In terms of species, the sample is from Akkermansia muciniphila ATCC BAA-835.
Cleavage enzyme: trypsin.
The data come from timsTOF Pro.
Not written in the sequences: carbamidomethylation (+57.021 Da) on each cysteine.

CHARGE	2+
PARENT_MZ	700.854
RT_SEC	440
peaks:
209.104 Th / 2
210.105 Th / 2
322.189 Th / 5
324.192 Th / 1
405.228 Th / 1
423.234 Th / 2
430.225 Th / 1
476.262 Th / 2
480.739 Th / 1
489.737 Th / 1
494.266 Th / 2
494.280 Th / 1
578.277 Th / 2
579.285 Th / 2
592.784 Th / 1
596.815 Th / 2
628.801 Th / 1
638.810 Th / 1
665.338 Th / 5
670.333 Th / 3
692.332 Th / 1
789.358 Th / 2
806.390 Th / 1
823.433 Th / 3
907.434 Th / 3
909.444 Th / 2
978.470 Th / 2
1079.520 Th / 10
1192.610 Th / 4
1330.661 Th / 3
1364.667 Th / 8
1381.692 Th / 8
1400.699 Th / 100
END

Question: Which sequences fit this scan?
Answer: AHLTATDLHEHR
ID confidence: secure, 99%

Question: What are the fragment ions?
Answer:
578.277  y4+
806.390  y6+
907.434  y7+
978.470  y8+
489.737  y8++
1079.520  y9+
1192.610  y10+
596.815  y10++
665.338  y11++
209.104  b2+
322.189  b3+
423.234  b4+
494.266  b5+
823.433  b8+
789.358  y6-NH3+
480.739  y8-H2O++
405.228  b4-H2O+
476.262  b5-H2O+
692.332  prec-NH3++
1400.699  prec+

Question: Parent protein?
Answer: Sun protein (Amuc_0561, B2UP28), residues 260 to 271.

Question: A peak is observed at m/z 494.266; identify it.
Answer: m/z 494.266 is due to b5+, that is, the first 5 residues (AHLTA), charge 1+.